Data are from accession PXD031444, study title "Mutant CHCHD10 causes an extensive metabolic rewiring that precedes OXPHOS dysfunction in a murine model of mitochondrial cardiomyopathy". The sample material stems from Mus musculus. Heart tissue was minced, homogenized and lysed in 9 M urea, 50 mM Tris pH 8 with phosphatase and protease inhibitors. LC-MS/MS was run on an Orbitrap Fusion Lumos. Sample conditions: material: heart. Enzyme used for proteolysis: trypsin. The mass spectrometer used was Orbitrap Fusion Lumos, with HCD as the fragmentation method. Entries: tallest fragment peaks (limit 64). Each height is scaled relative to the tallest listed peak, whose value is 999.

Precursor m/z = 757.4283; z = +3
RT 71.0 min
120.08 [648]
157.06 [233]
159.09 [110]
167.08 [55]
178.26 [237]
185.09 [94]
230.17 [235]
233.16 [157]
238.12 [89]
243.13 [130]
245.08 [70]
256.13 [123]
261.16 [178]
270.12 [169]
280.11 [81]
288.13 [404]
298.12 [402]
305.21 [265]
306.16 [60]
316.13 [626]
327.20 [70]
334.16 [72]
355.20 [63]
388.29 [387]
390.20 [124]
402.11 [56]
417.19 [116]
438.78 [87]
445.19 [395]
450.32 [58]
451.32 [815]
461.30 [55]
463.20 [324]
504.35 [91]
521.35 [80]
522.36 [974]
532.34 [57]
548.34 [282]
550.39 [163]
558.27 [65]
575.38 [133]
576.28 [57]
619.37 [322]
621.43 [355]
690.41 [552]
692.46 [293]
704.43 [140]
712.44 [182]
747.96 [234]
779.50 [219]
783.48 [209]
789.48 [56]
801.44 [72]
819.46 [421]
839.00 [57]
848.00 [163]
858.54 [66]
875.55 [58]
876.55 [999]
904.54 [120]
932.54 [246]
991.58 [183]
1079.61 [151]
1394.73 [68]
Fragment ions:
451.32 y1
522.36 y2
621.43 y3
692.46 y4
779.50 y5
876.55 y6
438.78 y6^2+
991.58 y7
712.44 y8^2+
747.96 y9^2+
783.48 y10^2+
848.00 y11^2+
904.54 y12^2+
316.13 b2
463.20 b3
576.28 b4
1394.73 b9
504.35 y2-H2O
858.54 y6-H2O
839.00 y11-H2O^2+
298.12 b2-H2O
445.19 b3-H2O
558.27 b4-H2O
288.13 a2
167.08 internal PS-H2O
185.09 internal PS
233.16 internal FL-CO
238.12 internal PSA-H2O
243.13 internal LE
256.13 internal PSA
261.16 internal FL
306.16 internal WF-CO
334.16 internal WF
355.20 internal PSAV
390.20 internal FLE
548.34 internal K[TMTpro]D
575.38 internal AAK[TMTpro]
619.37 internal AK[TMTpro]D
690.41 internal AAK[TMTpro]D
704.43 internal EAAK[TMTpro]
120.08 immonium F
159.09 immonium W
305.21 tag ion
Call: EWFLEAAK[TMTpro]DPSAVAK[TMTpro] (high)
Modifications: a TMTpro tag on K8 and a TMTpro tag on K15
Chemical formula: C93[13C]14H166N20[15N]4O29
Precursor error: +1.2 ppm
Explained intensity: 78%
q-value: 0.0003
Measured neutral mass: 2269.263 Da
Order not fixed by the main ion series: E1-W2